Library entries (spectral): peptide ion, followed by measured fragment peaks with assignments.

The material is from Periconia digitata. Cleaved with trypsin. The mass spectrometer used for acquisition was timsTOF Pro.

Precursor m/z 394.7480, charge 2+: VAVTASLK
260.14 (2)
272.14 (2)
325.19 (1)
327.19 (3)
329.21 (3) = y3-H2O
343.18 (1)
345.21 (2) = y7(2+)
347.22 (5) = y3
350.07 (2)
360.20 (1)
364.15 (1)
377.67 (1)
386.62 (1)
412.21 (1)
418.26 (4) = y4
460.26 (2)
467.45 (1)
472.28 (1)
519.31 (45) = y5
529.29 (3) = b6
545.30 (3)
562.33 (2)
575.62 (1)
600.39 (3)
614.15 (2)
615.38 (1)
618.38 (72) = y6
628.38 (2)
633.35 (1)
652.21 (1)
671.41 (4) = y7-H2O
674.34 (3)
678.37 (1)
689.41 (100) = y7
699.41 (1)
733.35 (1)
873.51 (2)
1003.54 (1)
1015.52 (2)
1377.31 (1)
1378.04 (3)
ID confidence: firm

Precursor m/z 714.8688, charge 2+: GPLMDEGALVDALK
250.15 (2) = b3-H2O
268.16 (2) = b3
306.18 (2)
323.20 (6)
353.19 (2)
393.19 (2)
399.21 (4) = b4
427.16 (2)
446.26 (5) = y4
459.15 (2)
486.22 (6)
494.22 (1)
512.18 (2)
514.22 (7) = b5
521.24 (3)
525.25 (2)
535.24 (1)
545.32 (4) = y5
549.25 (2)
570.25 (2)
585.29 (5)
599.24 (2)
612.30 (1)
615.31 (2)
625.30 (2)
637.83 (2) = y12(2+)
642.81 (1)
643.28 (3) = b6
656.33 (2)
658.41 (4) = y6
686.85 (7)
691.38 (2)
699.37 (2)
700.29 (3) = b7
705.87 (3) = p-H2O(2+)
716.98 (1)
718.88 (2)
729.45 (10) = y7
733.40 (3)
743.40 (2)
753.35 (5)
771.32 (3) = b8
786.47 (36) = y8
796.45 (2)
811.45 (2)
812.33 (1)
846.48 (8)
868.40 (3)
871.40 (1)
884.40 (4) = b9
915.51 (12) = y9
917.52 (5)
945.54 (2)
982.47 (2)
983.47 (2) = b10
1012.51 (3) = y10-H2O
1030.53 (43) = y10
1032.54 (7)
1161.57 (37) = y11
1171.54 (2)
1274.66 (5) = y12
1285.62 (1)
1411.70 (11)
1428.73 (100) = p
ID confidence: firm

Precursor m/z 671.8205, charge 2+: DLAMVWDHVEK
201.12 (4) = a2
229.11 (6) = b2
253.09 (3)
255.13 (3)
300.15 (22) = b3
302.16 (1)
410.21 (1)
425.20 (2)
431.19 (18) = b4
433.19 (2)
439.17 (6) = internal WDH
470.24 (2)
493.21 (1)
502.26 (1) = a5
512.28 (19) = y4
530.26 (2) = b5
538.24 (9) = internal VWDH
541.27 (2)
542.20 (1)
609.30 (1) = y5-H2O
610.30 (4)
614.31 (1) = y10(2+)
617.27 (1)
627.31 (14) = y5
637.31 (7)
639.31 (3)
641.29 (4)
648.32 (2)
663.81 (2)
667.28 (1)
686.29 (2)
717.34 (2)
740.32 (3)
767.34 (2)
795.37 (6) = y6-H2O
813.12 (1)
813.38 (83) = y6
831.36 (2) = b7
834.47 (2)
839.37 (4)
841.39 (1)
863.36 (2)
894.44 (6) = y7-H2O
896.44 (1)
897.39 (5)
907.53 (2)
912.45 (86) = y7
941.44 (1)
968.43 (5) = b8
1005.53 (3)
1026.50 (2)
1040.51 (2)
1043.49 (70) = y8
1046.51 (3)
1068.49 (3)
1097.52 (4) = y9-NH3
1114.53 (67) = y9
1116.52 (6)
1196.53 (3) = b10
1237.58 (3)
1238.61 (2)
1325.60 (5)
1342.64 (100) = p
1630.12 (1)
ID confidence: firm

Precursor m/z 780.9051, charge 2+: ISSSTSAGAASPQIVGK
157.00 (1)
205.13 (2)
303.19 (4)
329.17 (2)
345.13 (1)
390.91 (1)
395.19 (2)
416.17 (3)
417.28 (2)
440.20 (2)
458.21 (2) = b5-H2O
467.18 (1)
476.22 (2)
503.21 (3)
544.35 (1) = y5
545.25 (1) = b6-H2O
579.24 (2)
584.82 (1) = y13-H2O(2+)
598.28 (6)
606.31 (2) = a7
616.29 (6) = b7-H2O
620.33 (1)
628.33 (2) = y14-H2O(2+)
634.30 (8) = b7
641.39 (11) = y6
672.35 (1) = y15-NH3(2+)
679.85 (1)
691.32 (4) = b8
706.86 (1)
707.33 (3)
707.68 (1)
720.32 (2)
726.34 (2)
728.43 (16) = y7
729.82 (3)
734.37 (2) = a9
744.34 (6) = b9-H2O
762.37 (5) = b9
789.33 (2)
799.46 (24) = y8
805.40 (1) = a10
833.40 (2) = b10
834.40 (5)
848.40 (3)
853.46 (1) = y9-NH3
858.39 (1)
870.49 (8) = y9
902.42 (3) = b11-H2O
920.43 (6) = b11
927.52 (47) = y10
958.46 (2)
994.42 (2)
998.45 (1)
998.56 (14) = y11
999.55 (3)
1085.59 (8) = y12
1187.63 (1)
1259.62 (2)
1357.67 (1) = b15
1448.72 (4)
1455.71 (8)
1524.74 (17)
1542.80 (10)
1560.80 (100) = p
ID confidence: firm